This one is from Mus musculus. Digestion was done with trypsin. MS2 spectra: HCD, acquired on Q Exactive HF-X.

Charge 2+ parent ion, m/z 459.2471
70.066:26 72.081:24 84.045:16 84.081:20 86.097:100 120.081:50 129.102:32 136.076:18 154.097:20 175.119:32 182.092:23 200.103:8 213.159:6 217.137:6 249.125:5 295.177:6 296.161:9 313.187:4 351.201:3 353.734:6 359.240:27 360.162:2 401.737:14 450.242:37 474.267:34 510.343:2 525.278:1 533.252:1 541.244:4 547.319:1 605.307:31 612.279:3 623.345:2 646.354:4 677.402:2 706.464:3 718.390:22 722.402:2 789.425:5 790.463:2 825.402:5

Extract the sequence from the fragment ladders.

The precursor ion at m/z 459.2471 carries charge 2+, so its neutral mass is 916.480 Da.

Reading from the C-terminal end, the y series starts at water plus a proton (19.018):
y1 175.119: +156.101 = R
y3 359.240: +184.121 = maybe A + L/I; order not shown
y4 474.267: +115.027 = D
y5 605.307: +131.040 = M
y6 718.390: +113.083 = L/I
y7 789.425: +71.035 = A
From the end of the y ladder to the whole peptide (MH+): 128.06 = Q

For the b series, read from the N-terminus and start from a proton (1.007):
b2 200.103: +199.096 = maybe A + Q; order not shown
b3 313.187: +113.084 = L/I

That gives QALMD[gap 184.121]R; these steps do not settle the rest. I and L are not distinguished.

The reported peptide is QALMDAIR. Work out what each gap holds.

184.121 = AI (calculated 184.121)
Peptide mass: 916.480 Da (calculated).

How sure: confident
Peak assignments:
175.12  y1
359.24  y3
474.27  y4
605.31  y5
718.39  y6
789.43  y7
200.10  b2
313.19  b3
182.09  b2-H2O
295.18  b3-H2O
296.16  b3-NH3
541.24  b5-H2O
612.28  b6-H2O
450.24  p-H2O++
84.05  imm Q-NH3
86.10  imm L/I